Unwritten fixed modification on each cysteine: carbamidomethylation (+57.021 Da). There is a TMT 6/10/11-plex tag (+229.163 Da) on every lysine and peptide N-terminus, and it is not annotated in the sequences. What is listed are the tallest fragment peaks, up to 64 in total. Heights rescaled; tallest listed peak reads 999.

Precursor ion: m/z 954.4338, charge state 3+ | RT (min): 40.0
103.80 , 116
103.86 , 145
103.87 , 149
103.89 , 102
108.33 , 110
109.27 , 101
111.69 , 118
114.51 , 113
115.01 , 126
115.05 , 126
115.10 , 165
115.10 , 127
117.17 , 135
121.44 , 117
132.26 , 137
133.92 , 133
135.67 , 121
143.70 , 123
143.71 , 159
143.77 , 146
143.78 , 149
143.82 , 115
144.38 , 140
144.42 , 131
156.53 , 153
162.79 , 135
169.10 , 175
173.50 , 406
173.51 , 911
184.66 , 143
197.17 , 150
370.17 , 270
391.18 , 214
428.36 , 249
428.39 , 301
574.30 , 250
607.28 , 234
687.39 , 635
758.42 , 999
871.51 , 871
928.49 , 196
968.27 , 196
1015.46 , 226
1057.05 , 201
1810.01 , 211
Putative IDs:
1. DQTIALEECNQEGEPGTPANSPSST, probability 90%
Calculated mass: 2860.2872 Da | Share of listed intensity explained: 32% | Bonds covered: 5 of 24 | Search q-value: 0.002 | From protein: Immunoglobulin superfamily member 1 (IGSF1, Q8N6C5) | Precursor neutral mass: 2860.280 Da
Ion assignments:
y4	391.18
b3	574.30
b4	687.39
b5	758.42
b6	871.51
internal-PANS	370.17

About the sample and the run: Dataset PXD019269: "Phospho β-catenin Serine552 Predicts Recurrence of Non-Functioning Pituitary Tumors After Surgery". This one is from Homo sapiens. Sample conditions: material: pituitary tumour tissue; clinical group: non-functioning pituitary tumour; extract: TiO2 phosphopeptide enrichment; tmt channels: non-invasive/non-recurrent (126), invasive (127, 129), recurrent (130); fraction: bRPLC fraction 1. The sample was digested using trypsin. Which instrument and fragmentation? LTQ Orbitrap and HCD.